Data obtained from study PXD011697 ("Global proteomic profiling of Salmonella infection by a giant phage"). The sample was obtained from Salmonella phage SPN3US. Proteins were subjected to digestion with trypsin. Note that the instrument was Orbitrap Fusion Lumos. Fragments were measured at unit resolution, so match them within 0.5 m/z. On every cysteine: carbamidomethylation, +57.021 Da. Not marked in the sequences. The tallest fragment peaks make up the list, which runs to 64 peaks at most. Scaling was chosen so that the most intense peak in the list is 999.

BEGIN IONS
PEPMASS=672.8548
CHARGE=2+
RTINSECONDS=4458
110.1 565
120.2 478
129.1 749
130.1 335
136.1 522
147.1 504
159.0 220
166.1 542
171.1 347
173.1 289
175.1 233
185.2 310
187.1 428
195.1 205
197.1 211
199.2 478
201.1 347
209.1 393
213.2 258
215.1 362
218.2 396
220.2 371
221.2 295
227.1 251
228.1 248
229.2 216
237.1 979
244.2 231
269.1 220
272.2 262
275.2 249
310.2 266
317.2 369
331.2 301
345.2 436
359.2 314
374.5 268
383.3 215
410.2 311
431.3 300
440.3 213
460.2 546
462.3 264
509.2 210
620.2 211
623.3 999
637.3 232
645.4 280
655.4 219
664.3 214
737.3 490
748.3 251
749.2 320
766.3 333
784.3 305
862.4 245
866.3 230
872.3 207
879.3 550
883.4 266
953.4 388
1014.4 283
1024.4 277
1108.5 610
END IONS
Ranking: {"VHGDIDFVMLAK": 0.99}
Error: +3.2 ppm
Explained intensity: 33%
Observed mass: 1343.695 Da
Ion assignments: y1 at 147.1, y2 at 218.2, y3 at 331.2, y4 at 462.3, y10 at 1108.5, y11^2 at 623.3, b2 at 237.1, b6 at 637.3, b7 at 784.3, b8 at 883.4, b9 at 1014.4, y1-18 at 129.1, a2 at 209.1, immonium H at 110.1, immonium F at 120.2